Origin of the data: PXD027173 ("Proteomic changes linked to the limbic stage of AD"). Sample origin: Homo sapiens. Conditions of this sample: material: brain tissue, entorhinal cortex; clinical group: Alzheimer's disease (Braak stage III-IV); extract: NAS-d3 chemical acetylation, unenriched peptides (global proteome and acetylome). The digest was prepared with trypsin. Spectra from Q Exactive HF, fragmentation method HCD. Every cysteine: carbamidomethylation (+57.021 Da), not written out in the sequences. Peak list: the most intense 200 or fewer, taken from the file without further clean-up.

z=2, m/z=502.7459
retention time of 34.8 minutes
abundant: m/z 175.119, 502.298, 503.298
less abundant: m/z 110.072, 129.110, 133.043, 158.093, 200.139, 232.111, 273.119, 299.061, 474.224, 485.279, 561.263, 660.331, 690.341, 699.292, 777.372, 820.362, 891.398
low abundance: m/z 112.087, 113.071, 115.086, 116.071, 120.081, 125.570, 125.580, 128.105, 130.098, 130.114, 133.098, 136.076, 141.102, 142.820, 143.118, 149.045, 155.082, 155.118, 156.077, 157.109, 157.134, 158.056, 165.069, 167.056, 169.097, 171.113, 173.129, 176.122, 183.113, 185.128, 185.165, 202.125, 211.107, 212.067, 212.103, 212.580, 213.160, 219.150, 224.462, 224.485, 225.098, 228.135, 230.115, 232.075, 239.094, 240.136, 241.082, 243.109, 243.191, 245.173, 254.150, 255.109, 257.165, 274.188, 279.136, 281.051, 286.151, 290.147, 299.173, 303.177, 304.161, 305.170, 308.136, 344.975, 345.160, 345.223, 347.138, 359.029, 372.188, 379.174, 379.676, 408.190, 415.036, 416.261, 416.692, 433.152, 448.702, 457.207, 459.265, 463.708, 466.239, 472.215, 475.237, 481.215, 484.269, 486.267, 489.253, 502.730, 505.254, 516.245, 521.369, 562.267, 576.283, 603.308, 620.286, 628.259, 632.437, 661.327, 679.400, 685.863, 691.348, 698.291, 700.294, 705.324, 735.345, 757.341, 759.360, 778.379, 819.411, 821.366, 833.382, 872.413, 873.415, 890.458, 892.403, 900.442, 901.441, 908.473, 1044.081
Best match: IACVSPSDR (99%)
Modifications: only the fixed ones
Chemical formula: C40H69N13O15S
Matched intensity: 24%
Specificity: one end was not made by the enzyme
What each peak is:
175.12 y1
561.26 y5
660.33 y6
820.36 y7
133.04 C(cam) immonium
273.12 y2-NH3
158.09 y1-NH3
891.40 y8
157.13 a2
562.27 y5 isotope
345.16 b3
185.13 b2
176.12 y1 isotope
112.09 R-NH3 immonium
821.37 y7 isotope
290.15 y2
892.40 y8 isotope
157.11 y1-H2O
457.21 y4-NH3
347.14 CVS internal